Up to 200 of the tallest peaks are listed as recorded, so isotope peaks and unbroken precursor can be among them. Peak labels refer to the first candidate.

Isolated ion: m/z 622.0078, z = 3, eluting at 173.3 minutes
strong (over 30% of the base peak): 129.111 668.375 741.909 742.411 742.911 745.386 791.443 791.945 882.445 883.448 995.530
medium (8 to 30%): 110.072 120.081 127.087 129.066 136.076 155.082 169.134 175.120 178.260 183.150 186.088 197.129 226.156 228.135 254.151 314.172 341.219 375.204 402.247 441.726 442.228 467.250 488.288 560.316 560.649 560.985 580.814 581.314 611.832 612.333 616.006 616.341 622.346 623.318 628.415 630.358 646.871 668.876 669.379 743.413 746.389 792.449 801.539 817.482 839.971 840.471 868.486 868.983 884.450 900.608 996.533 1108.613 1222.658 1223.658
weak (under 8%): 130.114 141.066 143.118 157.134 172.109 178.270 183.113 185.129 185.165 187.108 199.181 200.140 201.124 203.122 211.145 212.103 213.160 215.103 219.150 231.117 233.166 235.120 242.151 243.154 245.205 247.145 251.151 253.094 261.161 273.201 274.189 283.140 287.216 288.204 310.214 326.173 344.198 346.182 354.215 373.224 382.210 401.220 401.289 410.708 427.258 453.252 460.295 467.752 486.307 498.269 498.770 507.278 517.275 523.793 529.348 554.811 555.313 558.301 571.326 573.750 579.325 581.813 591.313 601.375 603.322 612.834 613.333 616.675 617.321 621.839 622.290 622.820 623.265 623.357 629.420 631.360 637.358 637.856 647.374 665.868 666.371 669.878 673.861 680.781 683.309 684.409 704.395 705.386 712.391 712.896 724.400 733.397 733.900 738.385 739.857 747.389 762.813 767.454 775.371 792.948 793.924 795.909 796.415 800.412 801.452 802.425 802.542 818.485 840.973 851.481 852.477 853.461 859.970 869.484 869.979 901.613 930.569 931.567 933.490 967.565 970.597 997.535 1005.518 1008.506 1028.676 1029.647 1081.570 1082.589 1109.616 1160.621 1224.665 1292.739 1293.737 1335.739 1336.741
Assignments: y1 (175.120), y2 (288.204), y3 (402.247), y4 (517.275), y5 (630.358), y6 (745.386), y7 (882.445), y7++ (441.726), y8 (995.530), y8++ (498.269), y9 (1108.613), y9++ (554.811), y10 (1222.658), y10++ (611.832), y11 (1335.739), y11++ (668.375), y12++ (741.909), y13++ (791.443), y14++ (839.971), y15++ (868.486), y15+++ (579.325), b2 (129.066), b3 (186.088), b4 (283.140), b5 (382.210), b11++ (560.316), y10-NH3++ (603.322), y12-NH3++ (733.397), y15-NH3++ (859.970), b9-H2O (851.481), b13-NH3++ (665.868), a5 (354.215), parent-H2O+++ (616.006), internal GP-CO (127.087), internal GP (155.082), internal PV-CO (169.134), internal PV (197.129), internal LN-CO (200.140), internal VF-CO (219.150), internal LN (228.135), internal FL-CO (233.166), internal VF (247.145), internal IH (251.151), internal HD (253.094), internal GPV (254.151), internal FL (261.161), internal LNL (341.219), internal PVF (344.198), internal FLN (375.204), internal GPVF (401.220), internal FLNL (488.288), internal PVFLN (571.326), internal PVFLNL (684.409), immonium H (110.072), immonium F (120.081), y7++ iso1 (442.228), y8++ iso1 (498.770), y9++ iso1 (555.313), y10++ iso1 (612.333), y10++ iso2 (612.834), y10++ iso3 (613.333), parent-H2O+++ iso1 (616.341), parent-H2O+++ iso2 (616.675), y5 iso1 (631.360), b13-NH3++ iso1 (666.371), y11++ iso1 (668.876), y11++ iso2 (669.379), y11++ iso3 (669.878), y12-NH3++ iso1 (733.900), y12++ iso1 (742.411), y12++ iso2 (742.911), y12++ iso3 (743.413), y6 iso1 (746.389), y6 iso2 (747.389), y13++ iso1 (791.945), y13++ iso2 (792.449), y13++ iso3 (792.948), y14++ iso1 (840.471), y14++ iso2 (840.973), b9-H2O iso1 (852.477), y15++ iso1 (868.983), y15++ iso2 (869.484), y15++ iso3 (869.979), y7 iso1 (883.448), y7 iso2 (884.450), y8 iso1 (996.533), y8 iso2 (997.535), y9 iso1 (1109.616), y10 iso1 (1223.658), y10 iso2 (1224.665), y11 iso1 (1336.741)
First choice: GAGPVFLNLIHDIDNLR (confidence 0.99)
Modifications: none
Molecular formula: C84H134N24O24
Calculated monoisotopic mass: 1863.0003 Da
Bonds covered: 15 of 16
Protein: Probable oxidoreductase protein (RHE_CH02288, Q2K7W8)
Species: Rhizobium etli
Observed mass: 1863.002 Da

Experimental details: Origin (species): Rhizobium etli CFN 42. Sample details: strain: CFN42; material: free-living cells; setting: free-living culture; time: 6 h growth; medium: minimal medium with ammonium chloride and succinate. The protease here was trypsin. Instrument: LTQ, HCD.